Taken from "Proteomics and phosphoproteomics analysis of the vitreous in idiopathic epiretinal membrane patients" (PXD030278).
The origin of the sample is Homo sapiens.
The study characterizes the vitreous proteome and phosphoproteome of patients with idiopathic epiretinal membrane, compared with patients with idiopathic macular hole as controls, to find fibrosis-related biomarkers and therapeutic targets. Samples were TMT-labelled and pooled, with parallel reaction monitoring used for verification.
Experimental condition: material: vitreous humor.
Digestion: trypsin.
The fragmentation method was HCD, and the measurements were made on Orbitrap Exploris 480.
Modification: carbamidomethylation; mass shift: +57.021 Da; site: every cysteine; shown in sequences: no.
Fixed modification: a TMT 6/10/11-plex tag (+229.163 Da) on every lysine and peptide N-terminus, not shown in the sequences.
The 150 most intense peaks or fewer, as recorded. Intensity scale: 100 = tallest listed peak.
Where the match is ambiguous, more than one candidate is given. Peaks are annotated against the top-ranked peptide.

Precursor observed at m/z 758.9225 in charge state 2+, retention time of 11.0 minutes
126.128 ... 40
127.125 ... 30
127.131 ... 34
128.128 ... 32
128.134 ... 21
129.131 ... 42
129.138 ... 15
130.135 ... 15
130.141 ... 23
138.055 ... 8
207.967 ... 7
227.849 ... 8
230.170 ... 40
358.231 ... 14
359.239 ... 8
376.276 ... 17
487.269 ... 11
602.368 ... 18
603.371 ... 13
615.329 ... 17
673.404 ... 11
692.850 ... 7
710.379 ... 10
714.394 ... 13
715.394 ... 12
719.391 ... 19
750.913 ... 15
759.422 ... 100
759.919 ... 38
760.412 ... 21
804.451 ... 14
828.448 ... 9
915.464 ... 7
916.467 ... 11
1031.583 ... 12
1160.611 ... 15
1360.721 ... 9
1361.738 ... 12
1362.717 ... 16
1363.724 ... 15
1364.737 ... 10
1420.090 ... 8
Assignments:
reporter 129.131
tag ion 230.170
reporter 126.128
reporter 127.131
reporter 128.128
reporter 127.125
reporter 130.141
reporter 128.134
y3 602.368
y1 376.276
b3 615.329
reporter 129.138
reporter 130.135
b1 358.231
y3 iso1 603.371
b4 714.394
b4 iso1 715.394
b2 487.269
b6 828.448
b7 915.464
Proposed peptide: QEQVGGSPEK
Probability correct: 99%
Modified residues: only the fixed ones
Formula: C59[13C]8H111N15[15N]2O22
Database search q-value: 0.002
Observed mass: 1515.830 Da
Residues whose order the peaks leave open: P8-E9